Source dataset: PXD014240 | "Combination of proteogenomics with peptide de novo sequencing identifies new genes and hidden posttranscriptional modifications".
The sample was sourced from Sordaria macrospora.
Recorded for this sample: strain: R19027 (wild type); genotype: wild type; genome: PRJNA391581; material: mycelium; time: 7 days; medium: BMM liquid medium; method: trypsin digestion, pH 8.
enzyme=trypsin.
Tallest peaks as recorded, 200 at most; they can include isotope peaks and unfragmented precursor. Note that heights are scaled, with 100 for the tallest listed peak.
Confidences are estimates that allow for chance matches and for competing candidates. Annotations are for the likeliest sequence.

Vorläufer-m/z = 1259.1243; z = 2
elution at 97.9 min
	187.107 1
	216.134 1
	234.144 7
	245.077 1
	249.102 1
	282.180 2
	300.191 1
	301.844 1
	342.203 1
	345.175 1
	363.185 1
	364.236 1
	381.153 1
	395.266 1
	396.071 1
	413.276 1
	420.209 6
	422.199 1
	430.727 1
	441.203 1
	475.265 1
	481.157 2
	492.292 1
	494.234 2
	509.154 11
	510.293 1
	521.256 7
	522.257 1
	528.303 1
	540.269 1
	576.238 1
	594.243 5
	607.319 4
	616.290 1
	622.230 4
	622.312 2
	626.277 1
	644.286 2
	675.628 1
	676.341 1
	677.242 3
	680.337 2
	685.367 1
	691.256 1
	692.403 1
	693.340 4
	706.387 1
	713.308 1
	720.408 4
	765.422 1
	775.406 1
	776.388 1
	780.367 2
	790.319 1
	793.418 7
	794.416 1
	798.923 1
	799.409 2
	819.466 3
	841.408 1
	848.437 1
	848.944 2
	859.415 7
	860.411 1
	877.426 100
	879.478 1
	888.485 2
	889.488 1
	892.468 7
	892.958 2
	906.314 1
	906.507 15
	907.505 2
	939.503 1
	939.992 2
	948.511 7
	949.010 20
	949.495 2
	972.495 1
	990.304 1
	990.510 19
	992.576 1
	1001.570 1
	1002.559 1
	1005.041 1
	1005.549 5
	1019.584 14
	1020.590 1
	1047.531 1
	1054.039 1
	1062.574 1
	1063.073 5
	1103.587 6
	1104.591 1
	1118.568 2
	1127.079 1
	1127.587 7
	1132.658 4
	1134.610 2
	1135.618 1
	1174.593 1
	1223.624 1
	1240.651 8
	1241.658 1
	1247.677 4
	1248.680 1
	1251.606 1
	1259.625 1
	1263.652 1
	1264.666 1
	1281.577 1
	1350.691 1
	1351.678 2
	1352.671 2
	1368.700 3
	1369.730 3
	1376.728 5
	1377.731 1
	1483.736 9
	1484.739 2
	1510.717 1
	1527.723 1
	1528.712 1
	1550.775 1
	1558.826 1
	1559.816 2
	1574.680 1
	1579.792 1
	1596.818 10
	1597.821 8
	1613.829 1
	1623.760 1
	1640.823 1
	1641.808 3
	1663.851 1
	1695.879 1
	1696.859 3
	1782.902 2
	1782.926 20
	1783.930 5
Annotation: 234.14 y2 +SK, 363.19 y3 +E, 420.21 y4 +G, 521.26 y5 +T, 693.34 y7 +AT, 780.37 y8 +S, 877.43 y9 +P, 990.51 y10 +I, 1103.59 y11 +L, 1240.65 y12 +H, 1368.70 y13 +Q, 1483.74 y14 +D, 1596.82 y15 +L, 798.92 y15++, 1695.88 y16 +V, 1782.93 y17 +S, 948.51 y18++ +L, 1005.04 y19++ +I, 1127.08 y21++ +ED, 509.15 b4, 1527.72 b13, 1640.82 b14 +I, 216.13 y2-H2O, 345.18 y3-H2O, 859.42 y9-H2O, 972.50 y10-H2O, 1223.62 y12-NH3, 1350.69 y13-H2O, 1351.68 y13-NH3, 676.34 y13-NH3++, 1579.79 y15-NH3, 939.50 y18-H2O++, 939.99 y18-NH3++, 1054.04 y20-NH3++, 1118.57 y21-NH3++, 1510.72 b13-NH3, 481.16 a4, 187.11 internal SV, 245.08 internal ED, 282.18 internal LSV-H2O, 300.19 internal LSV, 342.20 internal DIL, 364.24 internal HLI, 381.15 internal DQH, 396.07 internal C[Trioxidation]ED, 413.28 internal ILSV, 492.29 internal QHLI, 494.23 internal LDQH, 522.26 y5 isotope, 860.41 y9-H2O isotope, 1104.59 y11 isotope, 1241.66 y12 isotope, 1352.67 y13-NH3 isotope, 1484.74 y14 isotope, 1597.82 y15 isotope, 1783.93 y17 isotope
Best match: IC[Trioxidation]EDILSVLDQHLIPSATTGESK
Confidence: strong
Other possibilities: nothing close
Bond coverage: 18 of 22
From protein: 14-3-3 domain-containing protein (SMACR_00625, A0A8S8ZRF9)
Residues: 95-117
Taxon: Sordaria macrospora
Observed mass: 2516.234 Da
Residues whose order the peaks leave open: I1-C2, E3-D4, A17-T18, S22-K23